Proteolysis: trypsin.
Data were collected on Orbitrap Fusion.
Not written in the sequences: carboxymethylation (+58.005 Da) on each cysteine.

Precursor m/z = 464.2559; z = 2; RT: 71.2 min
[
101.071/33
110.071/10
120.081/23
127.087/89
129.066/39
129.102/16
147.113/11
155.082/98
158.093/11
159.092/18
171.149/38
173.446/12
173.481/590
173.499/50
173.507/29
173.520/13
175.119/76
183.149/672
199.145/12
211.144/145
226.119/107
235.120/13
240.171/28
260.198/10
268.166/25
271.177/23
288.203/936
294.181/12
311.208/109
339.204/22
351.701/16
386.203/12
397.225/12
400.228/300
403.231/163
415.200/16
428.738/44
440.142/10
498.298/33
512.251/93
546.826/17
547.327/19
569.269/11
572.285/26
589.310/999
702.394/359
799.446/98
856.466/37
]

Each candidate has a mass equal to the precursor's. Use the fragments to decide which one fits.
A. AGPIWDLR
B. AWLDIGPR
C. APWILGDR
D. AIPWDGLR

A = AGPIWDLR.

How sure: 99%
Fragment matches: a2 101.071, int(GP-CO) 127.087, b2 129.066, int(GP) 155.082, y1-NH3 158.093, imm W 159.092, y1 175.119, int(PI-CO) 183.149, int(PI) 211.144, b3 226.119, int(GPI) 268.166, y2-NH3 271.177, y2 288.203, a4 311.208, b4 339.204, y5^2 351.701, y3-NH3 386.203, int(PIW) 397.225, y6^2 400.228, y3 403.231, int(IWD) 415.200, y7^2 428.738, int(PIWD) 512.251, y4-NH3 572.285, y4 589.310, y5 702.394, y6 799.446, y7 856.466